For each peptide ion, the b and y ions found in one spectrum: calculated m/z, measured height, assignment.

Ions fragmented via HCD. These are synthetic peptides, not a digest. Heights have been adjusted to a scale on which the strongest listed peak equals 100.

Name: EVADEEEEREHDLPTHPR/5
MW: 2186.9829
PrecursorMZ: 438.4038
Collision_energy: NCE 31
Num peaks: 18
136.589 6 y_2++
175.119 33 y_1
229.118 9 b_2
272.172 58 y_2
304.169 42 y_5++
360.711 8 y_6++
409.231 20 y_3
419.886 9 y_10+++
486.754 14 y_8++
505.915 10 y_12+++
510.278 20 y_4
548.929 24 y_13+++
591.943 25 y_14+++
607.331 100 y_5
630.286 25 y_15+++
720.415 18 y_6
758.369 15 y_12++
835.442 13 y_7

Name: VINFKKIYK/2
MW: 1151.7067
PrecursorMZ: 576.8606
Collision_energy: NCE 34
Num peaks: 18
147.113 38 y_1
213.160 43 b_2
310.176 44 y_2
327.203 29 b_3
413.763 10 y_6++
423.260 19 y_3
470.784 49 y_7++
474.271 6 b_4
527.326 47 y_8++
551.355 35 y_4
602.366 2 b_5
679.450 37 y_5
730.461 9 b_6
826.519 42 y_6
843.545 17 b_7
940.561 100 y_7
1006.608 7 b_8
1053.646 8 y_8

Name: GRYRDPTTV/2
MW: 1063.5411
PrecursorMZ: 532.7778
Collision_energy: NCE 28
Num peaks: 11
118.086 4 y_1
214.130 4 b_2
219.134 19 y_2
320.182 2 y_3
324.664 100 b_5++
377.193 2 b_3
417.234 60 y_4
423.714 4 b_7++
474.238 7 b_8++
648.321 58 b_5
851.426 8 y_7

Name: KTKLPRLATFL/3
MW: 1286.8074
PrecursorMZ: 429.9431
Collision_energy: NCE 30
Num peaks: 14
132.102 90 y_1
230.150 8 b_2
279.170 15 y_2
358.245 2 b_3
362.745 2 b_6++
419.287 1 b_7++
454.806 12 b_8++
465.792 1 y_8++
471.329 4 b_4
505.329 87 b_9++
578.864 100 b_10++
817.493 1 y_7
908.604 1 b_8
1009.652 5 b_9

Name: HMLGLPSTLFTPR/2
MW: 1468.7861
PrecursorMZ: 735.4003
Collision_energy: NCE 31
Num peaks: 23
175.119 2 y_1
269.107 94 b_2
272.172 7 y_2
373.219 3 y_3
382.191 14 b_3
439.212 20 b_4
459.756 3 y_8++
520.288 3 y_4
552.296 28 b_5
633.372 2 y_5
649.349 1 b_6
666.871 1 y_12++
734.420 2 y_6
821.452 4 y_7
837.429 1 b_8
918.504 100 y_8
950.513 1 b_9
1031.588 8 y_9
1088.610 45 y_10
1097.581 1 b_10
1198.629 1 b_11
1201.694 80 y_11
1332.734 32 y_12

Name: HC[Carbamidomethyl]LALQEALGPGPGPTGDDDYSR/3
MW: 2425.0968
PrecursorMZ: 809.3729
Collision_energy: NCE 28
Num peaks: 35
175.119 9 y_1
262.151 9 y_2
298.097 12 b_2
298.155 2 b_5++
362.184 8 b_6++
411.181 7 b_3
425.214 19 y_3
426.705 34 b_7++
462.224 22 b_8++
482.218 19 b_4
513.212 15 y_9++
540.241 10 y_4
541.723 4 y_10++
547.277 7 b_10++
590.249 66 y_11++
595.302 21 b_5
618.760 16 y_12++
655.268 10 y_5
667.286 100 y_13++
695.797 56 y_14++
723.361 19 b_6
752.339 6 y_15++
827.317 13 y_7
852.403 24 b_7
923.440 40 b_8
928.364 5 y_8
1025.417 22 y_9
1036.524 28 b_9
1082.438 14 y_10
1093.546 36 b_10
1179.491 23 y_11
1236.513 11 y_12
1247.620 8 b_12
1333.566 15 y_13
1390.587 12 y_14